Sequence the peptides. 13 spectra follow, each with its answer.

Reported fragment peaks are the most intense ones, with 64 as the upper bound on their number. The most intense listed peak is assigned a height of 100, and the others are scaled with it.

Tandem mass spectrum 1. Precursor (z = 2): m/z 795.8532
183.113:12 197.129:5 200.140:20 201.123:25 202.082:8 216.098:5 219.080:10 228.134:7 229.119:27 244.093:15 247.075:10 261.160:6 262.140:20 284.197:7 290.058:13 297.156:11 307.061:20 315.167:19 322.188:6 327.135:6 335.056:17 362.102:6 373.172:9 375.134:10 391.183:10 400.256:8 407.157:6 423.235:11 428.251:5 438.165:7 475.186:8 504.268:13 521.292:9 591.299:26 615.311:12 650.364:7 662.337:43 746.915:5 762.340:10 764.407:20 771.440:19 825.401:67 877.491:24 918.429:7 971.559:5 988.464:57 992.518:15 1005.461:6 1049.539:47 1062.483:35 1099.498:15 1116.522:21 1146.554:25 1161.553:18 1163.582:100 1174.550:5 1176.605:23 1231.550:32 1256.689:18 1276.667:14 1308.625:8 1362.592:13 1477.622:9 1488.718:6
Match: LDMDQYYASLEDK
Confidence: very high
Elemental formula: C69H103N15O26S; Stretches of unproven order: D12-K13
Ion assignments: 262.14 [y2], 391.18 [y3], 504.27 [y4], 591.30 [y5], 662.34 [y6], 825.40 [y7], 988.46 [y8], 1116.52 [y9], 1231.55 [y10], 1362.59 [y11], 1477.62 [y12], 229.12 [b2], 475.19 [b4], 373.17 [y3-H2O], 1099.50 [y9-NH3], 201.12 [a2], 362.10 [int(DMD)], 375.13 [int(MDQ)], 407.16 [int(DQY)]

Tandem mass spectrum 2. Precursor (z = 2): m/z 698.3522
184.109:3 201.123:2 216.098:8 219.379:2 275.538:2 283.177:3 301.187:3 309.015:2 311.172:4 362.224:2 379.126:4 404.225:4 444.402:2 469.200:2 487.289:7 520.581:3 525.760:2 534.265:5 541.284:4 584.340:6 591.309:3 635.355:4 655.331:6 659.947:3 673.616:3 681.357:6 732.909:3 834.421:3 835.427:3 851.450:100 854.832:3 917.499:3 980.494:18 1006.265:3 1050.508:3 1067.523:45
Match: GASLSEPVNHASAR
Confidence: very high
Elemental formula: C57H94N20O21; Stretches of unproven order: G1-S3, P7-V8, A11-R14
Ion assignments: 404.23 [y4], 541.28 [y5], 655.33 [y6], 851.45 [y8], 980.49 [y9], 1067.52 [y10], 534.27 [y10++], 216.10 [b3], 834.42 [y8-NH3], 311.17 [b4-H2O], 201.12 [int(SL)]

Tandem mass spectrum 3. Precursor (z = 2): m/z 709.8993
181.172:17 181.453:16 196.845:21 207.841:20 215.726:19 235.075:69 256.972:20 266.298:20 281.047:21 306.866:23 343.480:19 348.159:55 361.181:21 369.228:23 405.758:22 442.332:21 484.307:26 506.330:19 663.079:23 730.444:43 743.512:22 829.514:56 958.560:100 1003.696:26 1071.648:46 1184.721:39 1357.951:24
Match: SM(ox)LIEVISELLR
Confidence: high
Elemental formula: C62H111N15O20S; Stretches of unproven order: S1-M2, I7-R12
Ion assignments: 730.44 [y6], 829.51 [y7], 958.56 [y8], 1071.65 [y9], 1184.72 [y10], 235.08 [b2], 348.16 [b3]

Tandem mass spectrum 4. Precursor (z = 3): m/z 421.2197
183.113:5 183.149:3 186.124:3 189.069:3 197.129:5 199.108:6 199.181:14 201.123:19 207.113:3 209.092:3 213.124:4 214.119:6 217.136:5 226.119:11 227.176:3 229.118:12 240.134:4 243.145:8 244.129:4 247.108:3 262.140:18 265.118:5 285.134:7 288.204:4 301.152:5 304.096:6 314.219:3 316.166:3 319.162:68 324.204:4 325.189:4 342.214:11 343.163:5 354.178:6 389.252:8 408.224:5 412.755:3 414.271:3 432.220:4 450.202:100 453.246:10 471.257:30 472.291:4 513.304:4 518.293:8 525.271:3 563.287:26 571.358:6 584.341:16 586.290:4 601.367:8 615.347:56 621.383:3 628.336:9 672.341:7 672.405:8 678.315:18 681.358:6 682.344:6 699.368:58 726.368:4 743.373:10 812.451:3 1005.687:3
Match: KNVELDIMGDK
Confidence: very high
Elemental formula: C53H92N14O19S; Stretches of unproven order: K1-N2, D10-K11
Ion assignments: 262.14 [y2], 319.16 [y3], 450.20 [y4], 563.29 [y5], 678.32 [y6], 243.15 [b2], 342.21 [b3], 471.26 [b4], 584.34 [b5], 699.37 [b6], 812.45 [b7], 244.13 [y2-H2O], 301.15 [y3-H2O], 226.12 [b2-NH3], 324.20 [b3-H2O], 325.19 [b3-NH3], 453.25 [b4-H2O], 681.36 [b6-H2O], 682.34 [b6-NH3], 314.22 [a3], 186.12 [int(NV-CO)], 189.07 [int(MG)], 201.12 [int(VE-CO)], 214.12 [int(NV)], 229.12 [int(VE)], 304.10 [int(MGD)], 343.16 [int(NVE)]

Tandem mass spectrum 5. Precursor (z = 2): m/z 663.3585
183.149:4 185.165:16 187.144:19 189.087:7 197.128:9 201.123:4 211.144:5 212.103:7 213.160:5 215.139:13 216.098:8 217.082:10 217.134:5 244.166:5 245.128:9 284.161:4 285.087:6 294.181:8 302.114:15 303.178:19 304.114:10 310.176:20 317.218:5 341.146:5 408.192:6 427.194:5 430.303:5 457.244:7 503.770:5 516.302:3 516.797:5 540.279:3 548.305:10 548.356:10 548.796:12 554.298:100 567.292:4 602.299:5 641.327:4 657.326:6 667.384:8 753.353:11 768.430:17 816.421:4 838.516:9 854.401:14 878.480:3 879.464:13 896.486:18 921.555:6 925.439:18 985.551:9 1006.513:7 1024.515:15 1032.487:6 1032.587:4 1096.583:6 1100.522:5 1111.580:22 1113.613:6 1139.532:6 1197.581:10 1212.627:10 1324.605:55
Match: ITSQQTIPFYK
Confidence: very high
Elemental formula: C62H96N14O18; Stretches of unproven order: S3-Q4, Y10-K11
Ion assignments: 310.18 [y2], 457.24 [y3], 554.30 [y4], 667.38 [y5], 768.43 [y6], 896.49 [y7], 1111.58 [y9], 1212.63 [y10], 215.14 [b2], 878.48 [y7-H2O], 879.46 [y7-NH3], 503.77 [y8-H2O++], 197.13 [b2-H2O], 284.16 [b3-H2O], 540.28 [b5-H2O], 641.33 [b6-H2O], 187.14 [a2], 183.15 [int(IP-CO)], 189.09 [int(TS)], 211.14 [int(IP)], 216.10 [int(SQ)], 217.13 [int(PF-CO)], 245.13 [int(PF)], 408.19 [int(PFY)]

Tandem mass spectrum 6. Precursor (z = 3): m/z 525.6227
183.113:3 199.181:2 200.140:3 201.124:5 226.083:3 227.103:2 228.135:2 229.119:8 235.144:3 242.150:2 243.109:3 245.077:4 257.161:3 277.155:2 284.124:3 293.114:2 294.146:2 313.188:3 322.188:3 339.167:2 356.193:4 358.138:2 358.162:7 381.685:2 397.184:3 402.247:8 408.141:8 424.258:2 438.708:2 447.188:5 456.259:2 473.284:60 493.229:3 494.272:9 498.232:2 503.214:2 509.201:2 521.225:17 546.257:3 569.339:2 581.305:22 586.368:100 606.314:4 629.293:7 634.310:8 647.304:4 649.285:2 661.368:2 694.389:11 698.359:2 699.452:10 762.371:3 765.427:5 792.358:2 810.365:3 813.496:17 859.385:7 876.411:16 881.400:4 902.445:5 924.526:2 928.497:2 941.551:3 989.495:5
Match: IDEYLQNIIAQVR
Confidence: very high
Elemental formula: C70H115N19O22; Stretches of unproven order: I1-D2, Q11-R13
Ion assignments: 402.25 [y3], 473.28 [y4], 586.37 [y5], 699.45 [y6], 813.50 [y7], 941.55 [y8], 229.12 [b2], 358.16 [b3], 521.23 [b4], 634.31 [b5], 762.37 [b6], 876.41 [b7], 989.50 [b8], 257.16 [y2-NH3], 456.26 [y4-NH3], 569.34 [y5-NH3], 924.53 [y8-NH3], 503.21 [b4-H2O], 859.39 [b7-NH3], 201.12 [a2], 493.23 [a4], 606.31 [a5], 200.14 [int(NI-CO)], 228.14 [int(NI)], 242.15 [int(LQ)], 243.11 [int(QN)], 245.08 [int(DE)], 277.16 [int(YL)], 293.11 [int(EY)], 313.19 [int(IAQ)], 356.19 [int(LQN)], 408.14 [int(DEY)]

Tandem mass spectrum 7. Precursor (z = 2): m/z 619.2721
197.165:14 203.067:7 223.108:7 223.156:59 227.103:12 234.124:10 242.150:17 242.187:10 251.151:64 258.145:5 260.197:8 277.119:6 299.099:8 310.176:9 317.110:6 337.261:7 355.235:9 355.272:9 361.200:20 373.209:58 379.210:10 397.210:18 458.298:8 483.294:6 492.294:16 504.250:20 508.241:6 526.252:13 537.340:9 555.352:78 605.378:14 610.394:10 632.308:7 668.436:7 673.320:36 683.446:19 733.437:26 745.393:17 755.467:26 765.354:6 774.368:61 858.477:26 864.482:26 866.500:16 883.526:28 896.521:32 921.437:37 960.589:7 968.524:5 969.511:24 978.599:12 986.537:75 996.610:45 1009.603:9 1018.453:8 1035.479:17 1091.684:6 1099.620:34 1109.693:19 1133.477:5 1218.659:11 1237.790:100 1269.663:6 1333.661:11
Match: DSNFTFESYK
Confidence: very high
Elemental formula: C56H76N12O20; Stretches of unproven order: D1-S2, Y9-K10
Ion assignments: 310.18 [y2], 397.21 [y3], 526.25 [y4], 673.32 [y5], 774.37 [y6], 921.44 [y7], 1035.48 [y8], 203.07 [b2], 317.11 [b3], 508.24 [y4-H2O], 1018.45 [y8-NH3], 299.10 [b3-H2O]

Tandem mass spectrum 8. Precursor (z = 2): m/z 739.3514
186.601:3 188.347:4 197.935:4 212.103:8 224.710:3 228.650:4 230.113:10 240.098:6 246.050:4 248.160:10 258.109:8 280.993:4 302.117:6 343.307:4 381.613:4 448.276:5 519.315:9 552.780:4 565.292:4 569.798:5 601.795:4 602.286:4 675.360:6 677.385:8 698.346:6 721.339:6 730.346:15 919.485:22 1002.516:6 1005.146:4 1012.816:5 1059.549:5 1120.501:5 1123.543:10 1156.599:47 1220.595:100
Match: QEPGM(ox)GGQSAASLTK
Confidence: very high
Elemental formula: C59H100N18O24S; Stretches of unproven order: Q1-E2, G4-M5, G6-Q8, S9-A10, S12-L13, T14-K15
Ion assignments: 248.16 [y2], 448.28 [y4], 519.32 [y5], 677.39 [y7], 919.49 [y10], 1123.54 [y12], 1220.60 [y13], 258.11 [b2], 1002.52 [y11-CH4SO], 1059.55 [y12-CH4SO], 1156.60 [y13-CH4SO], 601.80 [y13-H2O++], 602.29 [y13-NH3++], 240.10 [b2-H2O], 230.11 [a2], 730.35 [p-H2O++], 302.12 [int(PGM(ox))]

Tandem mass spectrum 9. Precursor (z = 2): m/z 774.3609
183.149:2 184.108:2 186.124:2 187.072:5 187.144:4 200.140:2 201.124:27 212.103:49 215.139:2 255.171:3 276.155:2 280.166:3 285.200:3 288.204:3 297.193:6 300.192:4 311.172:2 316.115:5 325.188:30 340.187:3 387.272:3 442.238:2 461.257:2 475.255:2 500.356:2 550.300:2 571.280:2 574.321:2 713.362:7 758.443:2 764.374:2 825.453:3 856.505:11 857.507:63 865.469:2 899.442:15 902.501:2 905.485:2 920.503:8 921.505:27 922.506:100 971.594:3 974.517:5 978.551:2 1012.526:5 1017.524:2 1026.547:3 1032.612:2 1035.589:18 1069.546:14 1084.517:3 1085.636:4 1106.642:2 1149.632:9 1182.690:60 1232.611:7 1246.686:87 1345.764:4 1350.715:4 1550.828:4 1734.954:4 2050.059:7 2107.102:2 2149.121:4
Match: ADEYGLWYFLDR
Confidence: high
Elemental formula: C74H98N16O21; Stretches of unproven order: A1-D2, F9-R12
Ion assignments: 550.30 [y4], 713.36 [y5], 899.44 [y6], 1012.53 [y7], 1069.55 [y8], 1232.61 [y9], 187.07 [b2], 316.12 [b3]

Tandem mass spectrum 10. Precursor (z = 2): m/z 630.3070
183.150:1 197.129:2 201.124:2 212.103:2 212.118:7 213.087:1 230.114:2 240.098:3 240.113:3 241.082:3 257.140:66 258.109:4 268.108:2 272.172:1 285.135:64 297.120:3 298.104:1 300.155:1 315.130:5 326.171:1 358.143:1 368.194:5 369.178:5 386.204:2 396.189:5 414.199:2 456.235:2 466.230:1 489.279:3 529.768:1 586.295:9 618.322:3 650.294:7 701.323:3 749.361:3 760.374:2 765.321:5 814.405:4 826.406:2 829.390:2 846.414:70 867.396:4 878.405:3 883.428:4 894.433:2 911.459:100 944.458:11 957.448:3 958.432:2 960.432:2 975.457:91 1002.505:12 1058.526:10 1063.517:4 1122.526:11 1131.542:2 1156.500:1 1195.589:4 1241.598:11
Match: QEGVPMENTVR
Confidence: very high
Elemental formula: C51H86N16O19S; Stretches of unproven order: N8-R11
Ion assignments: 489.28 [y4], 618.32 [y5], 749.36 [y6], 846.41 [y7], 1002.51 [y9], 1131.54 [y10], 258.11 [b2], 315.13 [b3], 414.20 [b4], 829.39 [y7-NH3], 240.10 [b2-H2O], 241.08 [b2-NH3], 297.12 [b3-H2O], 298.10 [b3-NH3], 396.19 [b4-H2O], 230.11 [a2], 386.20 [a4], 358.14 [int(PME)]

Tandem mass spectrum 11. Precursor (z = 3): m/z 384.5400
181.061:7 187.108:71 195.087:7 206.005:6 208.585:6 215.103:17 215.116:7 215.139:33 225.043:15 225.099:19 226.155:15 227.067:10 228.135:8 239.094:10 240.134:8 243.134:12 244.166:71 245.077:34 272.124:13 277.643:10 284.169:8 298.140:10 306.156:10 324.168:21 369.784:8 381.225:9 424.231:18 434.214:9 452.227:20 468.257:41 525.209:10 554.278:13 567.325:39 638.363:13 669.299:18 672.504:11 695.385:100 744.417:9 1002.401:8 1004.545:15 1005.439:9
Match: IEDVGAVSHPK
Confidence: very high
Elemental formula: C50H82N14O17; Stretches of unproven order: I1-E2, D3-V4, P10-K11
Ion assignments: 244.17 [y2], 381.23 [y3], 468.26 [y4], 567.33 [y5], 284.17 [y5++], 638.36 [y6], 695.39 [y7], 243.13 [b2], 226.16 [y2-H2O], 215.14 [a2], 187.11 [int(VS)], 215.10 [int(DV)], 225.10 [int(SH)], 227.07 [int(ED-H2O)], 228.14 [int(VGA)], 245.08 [int(ED)], 272.12 [int(DVG)], 306.16 [int(VSH-H2O)], 324.17 [int(VSH)]

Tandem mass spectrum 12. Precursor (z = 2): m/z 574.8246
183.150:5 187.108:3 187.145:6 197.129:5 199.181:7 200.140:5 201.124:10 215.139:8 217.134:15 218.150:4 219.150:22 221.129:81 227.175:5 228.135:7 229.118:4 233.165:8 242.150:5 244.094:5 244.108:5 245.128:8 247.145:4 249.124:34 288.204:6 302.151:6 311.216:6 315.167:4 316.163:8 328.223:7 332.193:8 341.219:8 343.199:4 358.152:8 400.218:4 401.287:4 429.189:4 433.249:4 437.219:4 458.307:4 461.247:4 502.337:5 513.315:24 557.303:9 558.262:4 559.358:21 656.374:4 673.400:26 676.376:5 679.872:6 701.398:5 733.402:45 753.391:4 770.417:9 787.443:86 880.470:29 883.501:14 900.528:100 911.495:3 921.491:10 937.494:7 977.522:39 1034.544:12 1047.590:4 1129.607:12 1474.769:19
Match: TFLNNGTIIR
Confidence: very high
Elemental formula: C51H85N15O15; Stretches of unproven order: I9-R10
Ion assignments: 288.20 [y2], 401.29 [y3], 502.34 [y4], 559.36 [y5], 673.40 [y6], 787.44 [y7], 900.53 [y8], 1047.59 [y9], 249.12 [b2], 656.37 [y6-NH3], 770.42 [y7-NH3], 883.50 [y8-NH3], 221.13 [a2], 187.15 [int(TI-CO)], 197.13 [int(TI-H2O)], 199.18 [int(II-CO)], 200.14 [int(LN-CO)], 215.14 [int(TI)], 227.18 [int(II)], 228.14 [int(LN)], 328.22 [int(TII)]

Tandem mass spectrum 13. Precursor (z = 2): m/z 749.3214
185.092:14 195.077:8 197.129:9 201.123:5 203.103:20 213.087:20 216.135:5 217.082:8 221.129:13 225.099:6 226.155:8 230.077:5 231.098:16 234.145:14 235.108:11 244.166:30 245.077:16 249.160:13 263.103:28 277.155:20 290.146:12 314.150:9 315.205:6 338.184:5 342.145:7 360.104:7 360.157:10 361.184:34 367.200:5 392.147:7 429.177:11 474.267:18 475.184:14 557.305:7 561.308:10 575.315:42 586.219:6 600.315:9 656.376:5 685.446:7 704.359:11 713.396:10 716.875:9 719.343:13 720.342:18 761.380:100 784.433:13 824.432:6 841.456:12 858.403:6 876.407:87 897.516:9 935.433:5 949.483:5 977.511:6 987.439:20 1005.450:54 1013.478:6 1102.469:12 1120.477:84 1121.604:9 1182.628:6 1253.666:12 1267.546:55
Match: ETFDEDGETIADR
Confidence: very high
Elemental formula: C61H92N16O28; Stretches of unproven order: E1-T2, D12-R13
Ion assignments: 290.15 [y2], 361.18 [y3], 474.27 [y4], 575.32 [y5], 704.36 [y6], 761.38 [y7], 876.41 [y8], 1005.45 [y9], 1120.48 [y10], 1267.55 [y11], 231.10 [b2], 557.31 [y5-H2O], 858.40 [y8-H2O], 987.44 [y9-H2O], 1102.47 [y10-H2O], 213.09 [b2-H2O], 360.16 [b3-H2O], 475.18 [b4-H2O], 203.10 [a2], 217.08 [int(DE-CO)], 235.11 [int(FD-CO)], 245.08 [int(DE)], 263.10 [int(FD)], 360.10 [int(DED)], 392.15 [int(FDE)]

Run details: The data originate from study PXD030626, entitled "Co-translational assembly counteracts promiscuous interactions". The biological material was derived from Saccharomyces cerevisiae. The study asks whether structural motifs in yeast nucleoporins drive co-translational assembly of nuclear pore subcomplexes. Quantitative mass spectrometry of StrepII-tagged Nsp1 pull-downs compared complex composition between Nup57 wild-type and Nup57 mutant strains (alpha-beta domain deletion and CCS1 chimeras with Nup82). Protease for the digest: trypsin. The instrument was Orbitrap Fusion Lumos. The software merged each recognised isotope cluster into one peak at charge 1.